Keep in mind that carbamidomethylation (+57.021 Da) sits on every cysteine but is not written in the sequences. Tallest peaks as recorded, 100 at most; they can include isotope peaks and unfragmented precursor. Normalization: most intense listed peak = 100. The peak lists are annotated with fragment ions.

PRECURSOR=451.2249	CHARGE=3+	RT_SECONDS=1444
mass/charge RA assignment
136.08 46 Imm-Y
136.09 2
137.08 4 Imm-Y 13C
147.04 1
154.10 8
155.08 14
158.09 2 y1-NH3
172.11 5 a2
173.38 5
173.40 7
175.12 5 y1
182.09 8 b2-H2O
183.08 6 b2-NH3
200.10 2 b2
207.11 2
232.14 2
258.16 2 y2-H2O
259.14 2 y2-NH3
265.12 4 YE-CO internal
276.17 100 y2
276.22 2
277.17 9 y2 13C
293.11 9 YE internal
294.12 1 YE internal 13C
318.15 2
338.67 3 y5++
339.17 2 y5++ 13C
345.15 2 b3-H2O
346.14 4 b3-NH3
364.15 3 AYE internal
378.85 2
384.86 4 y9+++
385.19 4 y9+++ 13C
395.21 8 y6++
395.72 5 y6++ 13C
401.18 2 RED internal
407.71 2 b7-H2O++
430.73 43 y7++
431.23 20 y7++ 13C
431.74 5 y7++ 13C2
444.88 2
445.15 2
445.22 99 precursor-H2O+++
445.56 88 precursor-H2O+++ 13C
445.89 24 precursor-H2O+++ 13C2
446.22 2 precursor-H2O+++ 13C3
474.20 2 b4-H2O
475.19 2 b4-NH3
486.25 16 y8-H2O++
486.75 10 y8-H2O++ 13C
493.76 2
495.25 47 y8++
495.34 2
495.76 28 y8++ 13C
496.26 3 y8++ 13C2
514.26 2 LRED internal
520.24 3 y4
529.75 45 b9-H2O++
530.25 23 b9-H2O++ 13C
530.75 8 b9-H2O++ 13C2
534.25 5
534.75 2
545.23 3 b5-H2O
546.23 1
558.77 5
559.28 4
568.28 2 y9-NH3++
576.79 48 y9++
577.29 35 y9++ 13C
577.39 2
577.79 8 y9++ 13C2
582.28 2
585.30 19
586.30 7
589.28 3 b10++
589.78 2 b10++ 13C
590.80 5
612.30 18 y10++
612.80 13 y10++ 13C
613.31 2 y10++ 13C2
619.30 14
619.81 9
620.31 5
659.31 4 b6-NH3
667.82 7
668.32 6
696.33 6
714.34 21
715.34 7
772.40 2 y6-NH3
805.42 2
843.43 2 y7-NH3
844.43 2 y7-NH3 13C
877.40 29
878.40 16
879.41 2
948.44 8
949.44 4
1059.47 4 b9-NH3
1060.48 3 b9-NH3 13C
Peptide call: QAYEALREDTR (confidence 0.99)
PTMs: none | Chemical formula: C56H90N18O21 | Calculated monoisotopic mass: 1350.6528 Da | Explained intensity: 78% | Cleavages seen: 9 of 10 | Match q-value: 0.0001 | Protein match: Cell wall synthesis protein Wag31 (FEAC_18950, A0A0D8FTG4) | Protein positions: 55-65 | Taxon: Ferrimicrobium acidiphilum | Neutral mass: 1350.653 Da

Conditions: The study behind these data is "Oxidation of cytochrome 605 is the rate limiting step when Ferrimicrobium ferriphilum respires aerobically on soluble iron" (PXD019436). The sample originates from Ferrimicrobium acidiphilum DSM 19497. The sample: run type: fraction series; strain: DSM 19497; material: cells; fraction: basic reverse phase fraction 02. Digestion of the proteins employed trypsin. Peptides were fragmented with HCD and the spectra were recorded on Orbitrap Fusion.